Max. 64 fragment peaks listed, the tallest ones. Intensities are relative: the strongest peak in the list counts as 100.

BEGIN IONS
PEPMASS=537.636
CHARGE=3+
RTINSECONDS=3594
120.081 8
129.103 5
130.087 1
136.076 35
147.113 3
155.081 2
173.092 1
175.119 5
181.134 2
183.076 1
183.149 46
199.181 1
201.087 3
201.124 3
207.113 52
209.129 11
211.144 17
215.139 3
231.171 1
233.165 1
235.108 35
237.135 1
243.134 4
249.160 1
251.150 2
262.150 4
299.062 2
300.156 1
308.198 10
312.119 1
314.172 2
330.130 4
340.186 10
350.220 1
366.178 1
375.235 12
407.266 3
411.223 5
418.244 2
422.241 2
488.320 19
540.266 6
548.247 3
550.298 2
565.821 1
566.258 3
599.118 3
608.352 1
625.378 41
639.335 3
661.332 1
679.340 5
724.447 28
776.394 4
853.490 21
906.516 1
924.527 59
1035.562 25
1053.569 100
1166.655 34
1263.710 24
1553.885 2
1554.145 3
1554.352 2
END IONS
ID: AYLPIEAEVHILSR (prob. 99%)
PTMs: none
Formula: C74H119N19O21
Monoisotopic mass: 1609.8828 Da
Backbone bonds with an ion: 12 of 13
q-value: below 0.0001
Identified fragments: [(136.076, "imm(Y)"), (173.092, "internal-EA-CO"), (175.119, "y1"), (183.076, "internal-EA-H2O"), (183.149, "internal-LP-CO"), (201.087, "internal-EA"), (201.124, "internal-LS"), (207.113, "a2"), (211.144, "internal-LP"), (215.139, "internal-IE-CO"), (235.108, "b2"), (237.135, "internal-VH"), (243.134, "internal-IE"), (251.150, "internal-HI"), (262.150, "y2"), (300.156, "internal-AEV"), (312.119, "internal-EAE-H2O"), (314.172, "internal-IEA"), (330.130, "internal-EAE"), (340.186, "internal-PIE"), (350.220, "internal-VHI"), (366.178, "internal-EVH"), (375.235, "y3"), (411.223, "internal-PIEA"), (418.244, "y7-H2O++"), (488.320, "y4"), (540.266, "internal-PIEAE"), (608.352, "y5-NH3"), (625.378, "y5"), (639.335, "internal-PIEAEV"), (724.447, "y6"), (853.490, "y7"), (906.516, "y8-H2O"), (924.527, "y8"), (1035.562, "y9-H2O"), (1053.569, "y9"), (1166.655, "y10"), (1263.710, "y11")]

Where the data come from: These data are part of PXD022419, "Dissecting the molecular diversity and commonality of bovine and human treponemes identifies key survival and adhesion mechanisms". The sample: organism: Treponema phagedenis; material: cell pellet. Digestion protease: trypsin. Instrument for these spectra: Q Exactive.